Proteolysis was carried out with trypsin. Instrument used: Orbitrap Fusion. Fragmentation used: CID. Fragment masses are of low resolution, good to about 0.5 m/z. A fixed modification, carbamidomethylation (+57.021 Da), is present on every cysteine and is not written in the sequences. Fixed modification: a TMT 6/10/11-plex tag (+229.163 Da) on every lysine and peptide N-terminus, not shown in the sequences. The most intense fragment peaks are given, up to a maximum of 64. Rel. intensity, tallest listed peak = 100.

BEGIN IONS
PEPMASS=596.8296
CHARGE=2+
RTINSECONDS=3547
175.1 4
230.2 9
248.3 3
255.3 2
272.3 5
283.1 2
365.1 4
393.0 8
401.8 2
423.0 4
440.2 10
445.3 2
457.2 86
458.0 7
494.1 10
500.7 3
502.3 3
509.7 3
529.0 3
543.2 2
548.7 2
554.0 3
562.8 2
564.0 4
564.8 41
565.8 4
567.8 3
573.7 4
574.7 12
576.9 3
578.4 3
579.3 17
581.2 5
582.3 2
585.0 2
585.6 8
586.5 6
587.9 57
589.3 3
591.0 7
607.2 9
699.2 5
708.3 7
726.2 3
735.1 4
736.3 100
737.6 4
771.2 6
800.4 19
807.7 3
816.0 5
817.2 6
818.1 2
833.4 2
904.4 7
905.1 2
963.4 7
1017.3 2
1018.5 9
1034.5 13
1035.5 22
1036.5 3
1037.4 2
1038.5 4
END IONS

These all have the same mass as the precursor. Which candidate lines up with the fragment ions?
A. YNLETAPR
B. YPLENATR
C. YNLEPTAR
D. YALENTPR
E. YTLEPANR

E, that is, YTLEPANR.

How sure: 0.99
Peaks accounted for:
m/z 175.1: y1
m/z 457.2: y4
m/z 699.2: y6
m/z 800.4: y7
m/z 393.0: b1
m/z 494.1: b2
m/z 607.2: b3
m/z 736.3: b4
m/z 833.4: b5
m/z 904.4: b6
m/z 1018.5: b7
m/z 440.2: y4-NH3
m/z 589.3: b3-H2O
m/z 365.1: a1
m/z 579.3: a3
m/z 587.9: precursor-H2O(2+)
m/z 458.0: y4 iso1